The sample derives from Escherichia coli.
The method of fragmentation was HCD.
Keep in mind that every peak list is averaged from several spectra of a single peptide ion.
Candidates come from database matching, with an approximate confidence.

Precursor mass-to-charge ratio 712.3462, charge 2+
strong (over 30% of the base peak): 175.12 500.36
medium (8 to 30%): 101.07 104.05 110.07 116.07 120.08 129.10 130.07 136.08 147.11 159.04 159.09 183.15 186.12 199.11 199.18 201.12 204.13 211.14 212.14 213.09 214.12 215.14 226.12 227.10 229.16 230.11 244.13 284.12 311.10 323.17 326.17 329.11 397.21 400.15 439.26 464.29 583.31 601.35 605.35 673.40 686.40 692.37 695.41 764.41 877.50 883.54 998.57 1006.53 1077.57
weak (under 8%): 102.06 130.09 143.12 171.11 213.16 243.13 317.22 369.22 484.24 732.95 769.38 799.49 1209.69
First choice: [Carbamyl]-DSTAELYHFIGK [0.99]
Modified residues: carbamylation on the N-terminus; Molecular formula: C64H94N16O21; Calculated monoisotopic mass: 1422.6779 Da; Intensity explained: 29%; From protein: Methionine--tRNA ligase (metG, P00959); Protein positions: 285-296; Taxon: Escherichia coli
Fragment annotation: y1 at 147.11 | y2 at 204.13 | y3 at 317.22 | y4 at 464.29 | y5 at 601.35 | y6 at 764.41 | y7 at 877.50 | y8 at 1006.53 | y9 at 1077.57 | b1 at 159.04 | y1-H2O at 129.10 | y1-NH3 at 130.09 | y2-H2O at 186.12 | b3-H2O at 329.11 | b4-H2O at 400.15 | immonium E at 102.06 | immonium H at 110.07 | immonium F at 120.08 | immonium Y at 136.08